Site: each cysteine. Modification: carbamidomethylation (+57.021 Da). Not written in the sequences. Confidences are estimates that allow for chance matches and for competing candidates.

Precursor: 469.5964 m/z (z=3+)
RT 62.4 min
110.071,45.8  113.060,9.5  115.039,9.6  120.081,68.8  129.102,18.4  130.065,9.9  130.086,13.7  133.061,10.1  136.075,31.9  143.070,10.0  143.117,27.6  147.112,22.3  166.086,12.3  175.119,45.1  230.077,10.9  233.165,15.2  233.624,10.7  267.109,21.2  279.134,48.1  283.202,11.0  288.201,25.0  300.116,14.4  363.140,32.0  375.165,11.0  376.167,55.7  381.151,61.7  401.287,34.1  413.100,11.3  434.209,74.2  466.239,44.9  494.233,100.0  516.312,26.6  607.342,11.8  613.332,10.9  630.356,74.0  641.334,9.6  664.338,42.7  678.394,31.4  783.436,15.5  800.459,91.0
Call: HENIIGINDIIR
Chance of being right: 0.99
PTMs: none | Molecular formula: C61H103N19O19 | Error: -0.3 ppm | Explained intensity: 55% | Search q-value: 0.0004 | Organism: Homo sapiens | Order taken from the database: H1-E2
Assignments: y(1) at 175.119 | y(2) at 288.201 | y(3) at 401.287 | y(4) at 516.312 | y(5) at 630.356 | y(7) at 800.459 | b(2) at 267.109 | b(3) at 381.151 | b(4) at 494.233 | b(6) at 664.338 | y(5)-NH3 at 613.332 | y(7)-NH3 at 783.436 | b(3)-H2O at 363.140 | a(4) at 466.239 | internal-ND at 230.077 | immonium H at 110.071

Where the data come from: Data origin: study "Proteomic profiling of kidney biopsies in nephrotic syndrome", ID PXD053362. Taxonomy: Homo sapiens. Sample details: material: laser-microdissected kidney biopsy tissue (FFPE); clinical group: idiopathic nephrotic syndrome. Digestion protease: trypsin. The instrument in this experiment was Orbitrap Exploris 480; ions were fragmented by HCD.